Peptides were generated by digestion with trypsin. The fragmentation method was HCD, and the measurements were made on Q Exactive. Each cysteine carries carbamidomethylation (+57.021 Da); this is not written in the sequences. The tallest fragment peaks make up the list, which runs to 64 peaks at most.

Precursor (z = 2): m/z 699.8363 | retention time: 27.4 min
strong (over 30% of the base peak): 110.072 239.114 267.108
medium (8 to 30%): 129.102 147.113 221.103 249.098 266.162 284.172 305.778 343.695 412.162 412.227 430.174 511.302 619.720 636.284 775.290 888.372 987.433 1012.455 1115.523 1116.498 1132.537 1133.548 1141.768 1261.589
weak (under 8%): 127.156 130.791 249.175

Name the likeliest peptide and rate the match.
HEYSEEIVQHK, probability 0.99

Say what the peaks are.
  110.072 immonium H
  267.108 b2
  239.114 a2
  284.172 y2
  249.098 b2-H2O
  775.290 b6
  412.162 b3-H2O
  412.227 y3
  987.433 b8
  129.102 y1-H2O
  888.372 b7
  1261.589 y10
  1115.523 y9-NH3
  266.162 y2-H2O
  147.113 y1
  511.302 y4
  430.174 b3

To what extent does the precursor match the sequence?
The m/z should be 699.8360 in theory, so the error is +0.4 ppm.